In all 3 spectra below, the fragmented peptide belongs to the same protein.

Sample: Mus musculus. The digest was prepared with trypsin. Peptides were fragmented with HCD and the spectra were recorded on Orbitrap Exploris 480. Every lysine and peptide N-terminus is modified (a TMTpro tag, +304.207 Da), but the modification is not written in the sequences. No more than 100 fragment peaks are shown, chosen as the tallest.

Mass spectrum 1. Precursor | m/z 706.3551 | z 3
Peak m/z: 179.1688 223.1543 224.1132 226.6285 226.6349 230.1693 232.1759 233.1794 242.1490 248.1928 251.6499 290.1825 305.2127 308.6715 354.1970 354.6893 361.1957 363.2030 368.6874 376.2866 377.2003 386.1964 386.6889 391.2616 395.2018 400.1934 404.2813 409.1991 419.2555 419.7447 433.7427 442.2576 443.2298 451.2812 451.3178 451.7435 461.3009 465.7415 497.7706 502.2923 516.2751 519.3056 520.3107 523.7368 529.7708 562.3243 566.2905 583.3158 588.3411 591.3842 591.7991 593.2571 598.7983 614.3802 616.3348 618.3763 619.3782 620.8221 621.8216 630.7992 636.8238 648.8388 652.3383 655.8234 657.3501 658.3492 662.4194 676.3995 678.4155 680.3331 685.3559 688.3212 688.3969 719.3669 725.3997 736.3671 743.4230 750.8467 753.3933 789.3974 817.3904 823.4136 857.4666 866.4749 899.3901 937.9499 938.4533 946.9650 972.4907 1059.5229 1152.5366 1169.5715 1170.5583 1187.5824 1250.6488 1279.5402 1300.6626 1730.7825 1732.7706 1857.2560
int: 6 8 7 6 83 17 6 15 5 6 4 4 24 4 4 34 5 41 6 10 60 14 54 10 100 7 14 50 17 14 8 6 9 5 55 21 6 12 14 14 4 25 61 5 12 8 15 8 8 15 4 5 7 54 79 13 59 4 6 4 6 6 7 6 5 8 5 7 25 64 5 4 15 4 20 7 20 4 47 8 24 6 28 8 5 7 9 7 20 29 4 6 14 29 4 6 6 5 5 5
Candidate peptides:
- NM[Oxidation]NHIQSDNEYK: confident
Fragment matches: 305.2127 -> cleaved tag, 391.2616 -> a1, 400.1934 -> b4-H2O++, 409.1991 -> b4++, 419.2555 -> b1, 451.3178 -> y1, 465.7415 -> b5++, 502.2923 -> b2-CH4SO, 529.7708 -> b6++, 566.2905 -> b2, 614.3802 -> y2, 616.3348 -> b3-CH4SO, 630.7992 -> b8++, 652.3383 -> a3, 680.3331 -> b3, 719.3669 -> y9++, 743.4230 -> y3, 753.3933 -> b4-CH4SO, 789.3974 -> a4, 817.3904 -> b4, 857.4666 -> y4, 866.4749 -> b5-CH4SO, 972.4907 -> y5, 1059.5229 -> y6, 1169.5715 -> y7-H2O, 1170.5583 -> y7-NH3, 1187.5824 -> y7, 1300.6626 -> y8

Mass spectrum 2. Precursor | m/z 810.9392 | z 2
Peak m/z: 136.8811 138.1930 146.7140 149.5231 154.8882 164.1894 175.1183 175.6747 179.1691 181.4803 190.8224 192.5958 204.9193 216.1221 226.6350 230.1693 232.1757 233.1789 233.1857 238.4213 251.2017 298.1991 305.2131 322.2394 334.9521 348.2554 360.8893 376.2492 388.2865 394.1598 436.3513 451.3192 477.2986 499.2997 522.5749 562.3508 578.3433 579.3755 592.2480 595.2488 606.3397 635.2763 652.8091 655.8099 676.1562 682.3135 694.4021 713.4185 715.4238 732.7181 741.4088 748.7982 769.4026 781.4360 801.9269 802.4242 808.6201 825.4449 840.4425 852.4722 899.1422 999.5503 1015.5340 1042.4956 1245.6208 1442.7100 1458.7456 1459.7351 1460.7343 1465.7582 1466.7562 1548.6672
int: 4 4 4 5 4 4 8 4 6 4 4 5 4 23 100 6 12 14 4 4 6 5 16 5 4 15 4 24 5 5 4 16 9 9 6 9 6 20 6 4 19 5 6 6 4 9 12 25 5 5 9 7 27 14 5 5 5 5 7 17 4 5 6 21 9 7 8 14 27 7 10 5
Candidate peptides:
- ATEYASDQK: confident
Fragment matches: 305.2131 -> cleaved tag, 348.2554 -> a1, 376.2492 -> b1, 394.1598 -> int. TEY, 451.3192 -> y1, 477.2986 -> b2, 562.3508 -> y2-NH3, 578.3433 -> a3, 579.3755 -> y2, 606.3397 -> b3, 694.4021 -> y3, 741.4088 -> a4, 769.4026 -> b4, 781.4360 -> y4, 801.9269 -> parent-H2O++, 802.4242 -> parent-NH3++, 840.4425 -> b5, 852.4722 -> y5, 1015.5340 -> y6, 1042.4956 -> b7, 1245.6208 -> y8

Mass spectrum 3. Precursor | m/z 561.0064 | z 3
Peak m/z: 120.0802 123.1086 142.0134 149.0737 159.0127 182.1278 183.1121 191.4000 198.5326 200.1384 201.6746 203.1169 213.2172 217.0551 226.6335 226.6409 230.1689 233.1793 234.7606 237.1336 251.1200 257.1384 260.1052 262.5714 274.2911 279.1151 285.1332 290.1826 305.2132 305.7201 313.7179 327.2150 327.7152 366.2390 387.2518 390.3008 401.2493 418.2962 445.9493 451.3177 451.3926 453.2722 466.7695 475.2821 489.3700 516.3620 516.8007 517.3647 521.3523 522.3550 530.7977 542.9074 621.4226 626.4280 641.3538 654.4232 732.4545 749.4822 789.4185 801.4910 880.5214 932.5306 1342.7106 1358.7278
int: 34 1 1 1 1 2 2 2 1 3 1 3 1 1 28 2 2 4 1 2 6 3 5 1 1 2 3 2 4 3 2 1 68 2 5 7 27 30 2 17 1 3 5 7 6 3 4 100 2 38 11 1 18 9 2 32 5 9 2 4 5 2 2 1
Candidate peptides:
- LVHFMQVAK: confident
Fragment matches: 120.0802 -> F immonium, 237.1336 -> int. VH, 251.1200 -> int. FM-CO, 257.1384 -> int. HF-CO, 260.1052 -> int. MQ, 279.1151 -> int. FM, 285.1332 -> int. HF, 305.2132 -> cleaved tag, 327.7152 -> b3++, 390.3008 -> a1, 401.2493 -> b4++, 418.2962 -> b1, 451.3177 -> y1, 466.7695 -> b5++, 489.3700 -> a2, 517.3647 -> b2, 522.3550 -> y2, 530.7977 -> b6++, 621.4226 -> y3, 626.4280 -> a3, 654.4232 -> b3, 732.4545 -> y4-NH3, 749.4822 -> y4, 801.4910 -> b4, 880.5214 -> y5, 932.5306 -> b5

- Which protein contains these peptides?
  Nebulin (Neb, A0A571BF58).